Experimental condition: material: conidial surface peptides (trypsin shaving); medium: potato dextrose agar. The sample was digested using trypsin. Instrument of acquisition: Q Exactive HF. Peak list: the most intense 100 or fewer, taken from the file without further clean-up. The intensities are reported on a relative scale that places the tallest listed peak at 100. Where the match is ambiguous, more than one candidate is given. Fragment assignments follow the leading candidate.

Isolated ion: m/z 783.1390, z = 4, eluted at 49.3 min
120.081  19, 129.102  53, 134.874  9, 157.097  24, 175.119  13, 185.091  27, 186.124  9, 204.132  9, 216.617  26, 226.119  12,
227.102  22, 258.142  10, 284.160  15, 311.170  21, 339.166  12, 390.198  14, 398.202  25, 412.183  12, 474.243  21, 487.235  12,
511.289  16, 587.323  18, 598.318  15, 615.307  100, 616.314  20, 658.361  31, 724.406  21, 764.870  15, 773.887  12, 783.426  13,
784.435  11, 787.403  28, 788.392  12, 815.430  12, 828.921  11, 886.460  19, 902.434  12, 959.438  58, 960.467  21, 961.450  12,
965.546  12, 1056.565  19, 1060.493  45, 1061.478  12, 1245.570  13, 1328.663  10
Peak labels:
- y1 +R, 175.12
- y4 +NNA, 474.24
- y5 +I, 587.32
- y6 +A, 658.36
- y7 +E, 787.40
- y8 +D, 902.43
- y9 +G, 959.44
- y10 +T, 1060.49
- y12 +NA, 1245.57
- b5, 511.29
- b12^2+, 598.32
- b15^2+ +EFG, 764.87
- b16^2+ +K, 828.92
- b26^2+, 1328.66
- Imm-F, 120.08
Leading candidate: IPRGSEAARAGEEFGKEVNATGDEAINNAR (90%)
Calculated monoisotopic mass: 3128.5235 Da | Bond coverage: 13 of 29
Further peaks fit a co-eluting peptide: SPVNLGLATVPQADGK, charge 2, m/z 783.93; its peaks: b2 185.09, y2 204.13, b3 284.16, y4 390.20, b4 398.20, y6 615.31, y9 886.46, y11 1056.57